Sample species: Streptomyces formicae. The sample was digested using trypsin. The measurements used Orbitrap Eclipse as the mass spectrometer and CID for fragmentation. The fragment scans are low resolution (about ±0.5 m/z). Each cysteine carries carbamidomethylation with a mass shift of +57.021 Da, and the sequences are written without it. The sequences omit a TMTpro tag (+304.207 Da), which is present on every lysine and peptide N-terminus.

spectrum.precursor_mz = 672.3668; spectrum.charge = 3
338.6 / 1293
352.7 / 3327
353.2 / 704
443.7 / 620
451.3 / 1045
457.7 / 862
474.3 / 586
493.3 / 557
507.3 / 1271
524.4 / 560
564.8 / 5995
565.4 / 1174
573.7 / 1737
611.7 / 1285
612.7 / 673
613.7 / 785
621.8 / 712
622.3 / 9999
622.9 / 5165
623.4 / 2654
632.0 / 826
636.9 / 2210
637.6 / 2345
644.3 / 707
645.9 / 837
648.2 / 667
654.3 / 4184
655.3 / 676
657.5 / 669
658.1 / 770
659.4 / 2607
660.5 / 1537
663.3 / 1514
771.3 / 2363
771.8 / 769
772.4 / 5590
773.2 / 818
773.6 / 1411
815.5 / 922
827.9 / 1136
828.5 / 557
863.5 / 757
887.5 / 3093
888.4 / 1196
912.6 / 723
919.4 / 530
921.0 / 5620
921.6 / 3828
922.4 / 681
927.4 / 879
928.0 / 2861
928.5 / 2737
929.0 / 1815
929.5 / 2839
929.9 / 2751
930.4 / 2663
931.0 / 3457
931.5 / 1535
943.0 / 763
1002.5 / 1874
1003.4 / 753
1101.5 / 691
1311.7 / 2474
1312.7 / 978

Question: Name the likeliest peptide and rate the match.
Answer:
* RNEPLVDDIGQLADR, 99%

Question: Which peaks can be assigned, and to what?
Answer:
474.3  y4
659.4  y6
772.4  y7
887.5  y8
1002.5  y9
1101.5  y10
1311.7  y12
352.7  b3++
457.7  b5++
507.3  b6++
564.8  b7++
622.3  b8++
771.3  b11++
827.9  b12++
863.5  b13++
921.0  b14++
773.2  y7 isotope
888.4  y8 isotope
1003.4  y9 isotope
1312.7  y12 isotope

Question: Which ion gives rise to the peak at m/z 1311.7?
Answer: m/z 1311.7 represents y12, namely the last 12 residues (PLVDDIGQLADR), charge 1+.